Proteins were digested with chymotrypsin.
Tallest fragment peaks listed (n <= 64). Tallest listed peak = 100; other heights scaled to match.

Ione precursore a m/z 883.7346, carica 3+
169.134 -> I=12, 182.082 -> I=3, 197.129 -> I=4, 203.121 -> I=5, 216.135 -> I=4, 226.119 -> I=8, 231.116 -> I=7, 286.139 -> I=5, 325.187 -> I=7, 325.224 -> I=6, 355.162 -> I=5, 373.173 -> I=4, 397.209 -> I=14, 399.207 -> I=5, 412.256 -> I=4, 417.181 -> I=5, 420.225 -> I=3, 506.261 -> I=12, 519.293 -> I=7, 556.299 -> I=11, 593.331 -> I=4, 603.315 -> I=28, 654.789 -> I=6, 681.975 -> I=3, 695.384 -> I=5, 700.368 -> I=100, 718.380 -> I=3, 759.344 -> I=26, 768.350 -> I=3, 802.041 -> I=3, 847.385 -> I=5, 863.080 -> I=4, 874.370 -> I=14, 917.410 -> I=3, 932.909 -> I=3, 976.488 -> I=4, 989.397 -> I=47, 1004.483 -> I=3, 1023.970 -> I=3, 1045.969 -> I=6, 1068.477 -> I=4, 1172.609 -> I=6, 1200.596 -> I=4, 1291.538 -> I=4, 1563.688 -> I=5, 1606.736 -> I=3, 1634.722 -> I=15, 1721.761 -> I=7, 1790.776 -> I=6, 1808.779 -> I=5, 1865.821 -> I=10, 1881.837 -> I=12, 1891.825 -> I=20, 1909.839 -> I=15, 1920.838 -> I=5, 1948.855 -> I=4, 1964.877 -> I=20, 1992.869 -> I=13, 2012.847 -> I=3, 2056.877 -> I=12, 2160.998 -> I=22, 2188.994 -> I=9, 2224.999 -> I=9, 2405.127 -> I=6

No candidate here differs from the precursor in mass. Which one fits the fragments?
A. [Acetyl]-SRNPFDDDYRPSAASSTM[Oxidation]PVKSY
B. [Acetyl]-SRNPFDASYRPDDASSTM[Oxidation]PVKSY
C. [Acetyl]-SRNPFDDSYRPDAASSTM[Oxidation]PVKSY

Answer: A
Matched b and y ions per candidate: 13 for A, 11 for B and 11 for C.

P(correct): 0.99
Assigned peaks:
| m/z | ion |
|---|---|
| 182.082 | y(1) |
| 397.209 | y(3) |
| 593.331 | y(5) |
| 759.344 | b(6) |
| 874.370 | b(7) |
| 989.397 | b(8) |
| 654.789 | b(10)^2 |
| 1563.688 | b(13) |
| 1634.722 | b(14) |
| 1721.761 | b(15) |
| 1808.779 | b(16) |
| 1909.839 | b(17) |
| 2056.877 | b(18) |
| 1291.538 | b(10)-NH3 |
| 1790.776 | b(16)-H2O |
| 1891.825 | b(17)-H2O |
| 1992.869 | b(18)-CH4SO |
| 2188.994 | b(20)-CH4SO |
| 1606.736 | a(14) |
| 1881.837 | a(17) |
| 325.224 | internal-PVK |
| 412.256 | internal-PVKS |